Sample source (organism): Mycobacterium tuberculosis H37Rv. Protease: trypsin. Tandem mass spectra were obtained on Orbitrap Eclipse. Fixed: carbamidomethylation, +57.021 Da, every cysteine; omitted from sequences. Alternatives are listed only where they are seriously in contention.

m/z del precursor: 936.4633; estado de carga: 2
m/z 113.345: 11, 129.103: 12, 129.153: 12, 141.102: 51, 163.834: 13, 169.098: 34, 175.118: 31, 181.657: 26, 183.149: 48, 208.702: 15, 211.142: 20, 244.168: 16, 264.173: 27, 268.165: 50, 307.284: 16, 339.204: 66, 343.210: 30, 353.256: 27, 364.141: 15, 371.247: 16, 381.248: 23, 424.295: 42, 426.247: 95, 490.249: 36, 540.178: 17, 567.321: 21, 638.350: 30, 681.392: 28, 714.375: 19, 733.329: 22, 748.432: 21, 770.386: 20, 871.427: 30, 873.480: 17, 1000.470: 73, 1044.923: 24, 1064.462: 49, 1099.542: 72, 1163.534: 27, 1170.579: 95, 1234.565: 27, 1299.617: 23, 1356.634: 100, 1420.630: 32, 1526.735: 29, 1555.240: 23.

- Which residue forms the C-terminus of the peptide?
  Arginine, symbol R.

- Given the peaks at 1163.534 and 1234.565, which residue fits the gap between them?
  The spacing of 71.031 matches alanine (A), whose residue mass is 71.037.

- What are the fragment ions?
  - y1, 175.118
- y3, 343.210
- y4, 490.249
- y7, 733.329
- y10, 1064.462
- y11, 1163.534
- y12, 1234.565
- y14, 1420.630
- b2, 169.098
- b4, 339.204
- b7, 638.350
- y4-CH4SO, 426.247
- y9-CH4SO, 871.427
- y10-CH4SO, 1000.470
- y11-CH4SO, 1099.542
- y12-CH4SO, 1170.579
- y13-CH4SO, 1299.617
- y14-CH4SO, 1356.634
- y16-CH4SO, 1526.735
- b3-H2O, 264.173
- a2, 141.102
- int. PIG, 268.165
- int. PIGL, 381.248

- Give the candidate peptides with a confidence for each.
  APIGLGEAVETTAGDM[+15.9949]PAR
Chance of being right: 0.99
Other possibilities: none

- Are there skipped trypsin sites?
  No, none.

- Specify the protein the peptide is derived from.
  Uncharacterized protein Rv1899c (Rv1899c, P9WK29), residues 241 to 259.

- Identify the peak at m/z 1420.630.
  The ion observed at m/z 1420.630 is y14. It represents the last 14 residues (GEAVETTAGDMPAR), charge 1+.